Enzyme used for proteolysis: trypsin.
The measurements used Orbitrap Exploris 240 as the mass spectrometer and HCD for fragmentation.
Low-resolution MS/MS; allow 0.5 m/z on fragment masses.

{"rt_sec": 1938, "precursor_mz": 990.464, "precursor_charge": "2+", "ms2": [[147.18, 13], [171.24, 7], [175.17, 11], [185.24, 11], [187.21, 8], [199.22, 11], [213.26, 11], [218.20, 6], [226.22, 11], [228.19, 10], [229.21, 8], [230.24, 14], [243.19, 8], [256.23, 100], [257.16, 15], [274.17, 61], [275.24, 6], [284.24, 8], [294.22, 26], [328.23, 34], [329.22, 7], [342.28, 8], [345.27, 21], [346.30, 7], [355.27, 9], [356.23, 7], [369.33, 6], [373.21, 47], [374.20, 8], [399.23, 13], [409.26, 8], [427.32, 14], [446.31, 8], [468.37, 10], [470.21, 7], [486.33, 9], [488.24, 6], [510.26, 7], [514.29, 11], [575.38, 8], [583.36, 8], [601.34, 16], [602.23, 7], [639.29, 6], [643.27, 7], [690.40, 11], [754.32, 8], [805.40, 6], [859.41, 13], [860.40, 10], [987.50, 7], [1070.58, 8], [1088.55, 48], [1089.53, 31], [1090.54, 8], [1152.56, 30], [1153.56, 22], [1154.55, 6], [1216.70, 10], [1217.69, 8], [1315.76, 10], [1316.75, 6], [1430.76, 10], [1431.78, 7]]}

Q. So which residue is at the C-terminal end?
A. Lysine (K).

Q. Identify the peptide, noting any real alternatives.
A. SSVVLDVKPWDDETDM[Oxidation]K 99%

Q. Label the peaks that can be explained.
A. 256.23 b3-H2O | 274.17 b3 | 373.21 b4 | 1152.56 y9 | 294.22 y2 | 1153.56 y9 13C | 345.27 a4 | 601.34 b6 | 147.18 y1 or a2 | 690.40 y11²⁺ | 175.17 b2 | 468.37 b5-H2O | 355.27 b4-H2O | 486.33 b5 | 583.36 b6-H2O | 409.26 y3 | 754.32 y6 | 374.20 b4 13C | 510.26 y4 | 602.23 b6 13C | 639.29 y5

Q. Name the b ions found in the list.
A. b2, b3, b4, b5 and b6.

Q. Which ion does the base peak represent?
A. That's b3-H2O at m/z 256.23, in other words the first 3 residues (SSV), charge 1+ after loss of water.